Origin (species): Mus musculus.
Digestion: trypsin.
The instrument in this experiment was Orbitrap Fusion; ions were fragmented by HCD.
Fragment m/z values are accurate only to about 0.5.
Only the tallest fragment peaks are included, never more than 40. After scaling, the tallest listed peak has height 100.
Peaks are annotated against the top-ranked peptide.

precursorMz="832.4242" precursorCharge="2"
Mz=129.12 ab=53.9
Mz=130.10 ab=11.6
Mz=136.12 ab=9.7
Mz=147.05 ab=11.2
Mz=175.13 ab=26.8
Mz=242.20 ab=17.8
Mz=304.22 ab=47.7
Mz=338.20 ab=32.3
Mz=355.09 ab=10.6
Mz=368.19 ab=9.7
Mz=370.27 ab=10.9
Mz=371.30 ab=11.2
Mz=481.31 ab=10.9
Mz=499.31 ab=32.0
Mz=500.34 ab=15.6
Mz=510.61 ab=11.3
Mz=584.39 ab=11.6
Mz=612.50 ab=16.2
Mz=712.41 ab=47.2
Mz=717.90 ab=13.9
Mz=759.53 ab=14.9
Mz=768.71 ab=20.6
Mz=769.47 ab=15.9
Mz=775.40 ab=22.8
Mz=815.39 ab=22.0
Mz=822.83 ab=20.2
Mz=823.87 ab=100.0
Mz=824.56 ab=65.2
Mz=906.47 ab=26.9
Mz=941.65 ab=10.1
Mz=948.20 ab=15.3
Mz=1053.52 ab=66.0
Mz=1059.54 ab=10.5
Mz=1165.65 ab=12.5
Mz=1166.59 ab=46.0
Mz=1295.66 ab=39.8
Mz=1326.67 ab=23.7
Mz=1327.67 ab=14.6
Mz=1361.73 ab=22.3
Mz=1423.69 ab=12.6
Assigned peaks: 129.12 a1; 338.20 y2; 499.31 a4; 175.13 y1; 1326.67 b11; 242.20 a2; 612.50 a5; 1327.67 b11 13C; 370.27 a3; 136.12 Y immonium
Candidate: RLQEIENSINEYR, probability 90%
Mass error: +0.8 ppm
Intensity explained: 24%
Bond coverage: 2 of 12
Species: Mus musculus
Residues whose order the peaks leave open: R1-E11